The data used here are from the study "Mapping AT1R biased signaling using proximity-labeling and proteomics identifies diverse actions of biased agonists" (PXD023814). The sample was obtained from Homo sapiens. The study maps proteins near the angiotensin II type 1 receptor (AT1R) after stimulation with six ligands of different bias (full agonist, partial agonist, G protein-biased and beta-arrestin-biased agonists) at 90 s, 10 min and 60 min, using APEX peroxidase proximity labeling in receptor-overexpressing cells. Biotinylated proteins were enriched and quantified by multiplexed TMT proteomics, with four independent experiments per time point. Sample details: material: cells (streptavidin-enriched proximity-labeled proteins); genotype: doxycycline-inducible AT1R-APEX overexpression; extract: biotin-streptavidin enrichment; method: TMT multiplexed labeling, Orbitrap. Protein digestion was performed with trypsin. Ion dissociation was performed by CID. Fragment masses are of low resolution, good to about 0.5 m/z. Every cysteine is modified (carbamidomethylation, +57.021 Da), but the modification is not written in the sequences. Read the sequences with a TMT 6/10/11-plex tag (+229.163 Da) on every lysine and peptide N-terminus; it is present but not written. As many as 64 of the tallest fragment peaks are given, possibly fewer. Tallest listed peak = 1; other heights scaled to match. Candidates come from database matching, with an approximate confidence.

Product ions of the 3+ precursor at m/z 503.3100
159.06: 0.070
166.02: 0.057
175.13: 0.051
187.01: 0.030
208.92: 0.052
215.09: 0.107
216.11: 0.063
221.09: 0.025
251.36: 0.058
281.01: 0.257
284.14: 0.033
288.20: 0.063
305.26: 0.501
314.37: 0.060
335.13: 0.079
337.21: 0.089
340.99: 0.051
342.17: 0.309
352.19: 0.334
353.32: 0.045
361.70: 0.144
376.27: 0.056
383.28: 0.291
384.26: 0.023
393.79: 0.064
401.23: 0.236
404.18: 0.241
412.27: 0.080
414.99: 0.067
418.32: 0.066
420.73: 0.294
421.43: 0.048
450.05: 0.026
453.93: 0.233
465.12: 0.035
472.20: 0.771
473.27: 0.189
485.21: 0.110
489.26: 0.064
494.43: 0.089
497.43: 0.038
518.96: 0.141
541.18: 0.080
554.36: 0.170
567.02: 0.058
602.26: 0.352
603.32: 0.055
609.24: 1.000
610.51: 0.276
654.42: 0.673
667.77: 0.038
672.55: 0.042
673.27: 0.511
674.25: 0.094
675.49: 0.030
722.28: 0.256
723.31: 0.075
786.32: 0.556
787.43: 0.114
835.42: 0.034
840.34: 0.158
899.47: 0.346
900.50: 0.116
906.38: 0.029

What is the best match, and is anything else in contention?
SGVEALIHAILR
ID confidence: near certain

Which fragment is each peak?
{"175.13": "y1", "288.20": "y2", "305.26": "y5²⁺", "337.21": "b5²⁺", "361.70": "y6²⁺", "383.28": "y3-H2O", "393.79": "b6²⁺", "401.23": "y3", "418.32": "y7²⁺", "453.93": "y8²⁺", "472.20": "y4", "518.96": "b8²⁺", "554.36": "b9²⁺", "602.26": "b4", "603.32": "b4 iso1", "609.24": "y5", "673.27": "b5", "674.25": "b5 iso1", "722.28": "y6", "723.31": "y6 iso1", "786.32": "b6", "787.43": "b6 iso1", "835.42": "y7", "899.47": "b7", "900.50": "b7 iso1"}

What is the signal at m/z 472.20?
The ion y4 gives the peak at m/z 472.20; it corresponds to the last 4 residues (AILR), charge 1+.

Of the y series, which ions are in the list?
y1, y2, y3, y4, y5, y6, y7 and y8.